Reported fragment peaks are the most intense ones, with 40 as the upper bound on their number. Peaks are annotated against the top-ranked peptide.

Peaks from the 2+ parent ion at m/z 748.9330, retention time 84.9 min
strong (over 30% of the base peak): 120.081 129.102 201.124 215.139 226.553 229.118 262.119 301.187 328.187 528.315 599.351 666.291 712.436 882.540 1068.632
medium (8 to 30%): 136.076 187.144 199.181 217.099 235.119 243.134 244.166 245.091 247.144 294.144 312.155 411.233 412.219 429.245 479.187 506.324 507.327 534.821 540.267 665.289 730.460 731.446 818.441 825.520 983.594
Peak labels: 129.102 [y1-H2O] | 215.139 [a2] | 243.134 [b2] | 312.155 [b3-H2O] | 534.821 [y10^2] | 825.520 [y8-NH3] | 1068.632 [y10]
Leading candidate: ELSVPEDVVIVGIK, less likely, 30% or ELSVPEDVVIVGLK, less likely, 30%
Precursor neutral mass: 1495.851 Da
Likely interfering peptide: FNVTLKDISDETGLIAVQGPK (3+), giving 244.166 [y2] | 262.119 [b2] | 301.187 [y3] | 429.245 [y4] | 528.315 [y5] | 599.351 [y6] | 712.436 [y7] | 818.441 [b7] | 882.540 [y9] | 983.594 [y10]

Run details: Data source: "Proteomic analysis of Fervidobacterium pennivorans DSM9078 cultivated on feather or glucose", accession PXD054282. Species: Fervidobacterium pennivorans DSM 9078. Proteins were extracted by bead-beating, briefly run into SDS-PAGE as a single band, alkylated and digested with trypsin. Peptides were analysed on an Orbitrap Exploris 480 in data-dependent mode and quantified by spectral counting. Conditions of this sample: strain: DSM 9078; genome: CP003260. Digestion protease: trypsin. For these measurements the instrument was Orbitrap Exploris 480.